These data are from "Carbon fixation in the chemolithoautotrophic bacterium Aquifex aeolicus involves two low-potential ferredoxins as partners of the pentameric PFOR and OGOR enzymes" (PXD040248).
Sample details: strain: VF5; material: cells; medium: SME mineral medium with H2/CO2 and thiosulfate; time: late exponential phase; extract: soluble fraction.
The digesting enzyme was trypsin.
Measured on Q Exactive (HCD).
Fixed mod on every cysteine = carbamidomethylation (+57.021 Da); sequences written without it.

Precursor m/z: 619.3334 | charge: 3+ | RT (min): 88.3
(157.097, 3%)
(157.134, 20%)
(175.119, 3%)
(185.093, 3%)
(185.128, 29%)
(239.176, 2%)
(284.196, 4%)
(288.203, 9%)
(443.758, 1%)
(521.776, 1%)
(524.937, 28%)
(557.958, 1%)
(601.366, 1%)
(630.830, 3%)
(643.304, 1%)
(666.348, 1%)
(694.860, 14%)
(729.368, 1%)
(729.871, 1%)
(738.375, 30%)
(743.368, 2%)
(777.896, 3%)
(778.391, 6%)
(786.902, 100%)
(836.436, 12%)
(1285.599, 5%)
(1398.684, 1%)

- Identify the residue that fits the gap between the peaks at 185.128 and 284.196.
  A difference of 99.068 is observed; it matches valine (V), residue mass 99.068.

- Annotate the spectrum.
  {"y1 +R": 175.12, "y2 +L": 288.20, "y5 +ALE": 601.37, "y7(2+) +RE": 443.76, "y11(2+)": 630.83, "y12(2+) +A": 666.35, "y13(2+) +G": 694.86, "y14(2+) +S": 738.38, "y15(2+) +P": 786.90, "y15(3+)": 524.94, "y16(2+) +V": 836.44, "y16(3+)": 557.96, "b2 +AI": 185.13, "b3 +V": 284.20, "y14-H2O(2+)": 729.37, "y15-H2O(2+)": 777.90, "y15-NH3(2+)": 778.39, "a2": 157.13, "int. PS-CO": 157.10, "int. PS": 185.09, "y14-H2O(2+) isotope": 729.87}

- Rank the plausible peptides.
  AIVPSGASTGEREALELR
Reliability: high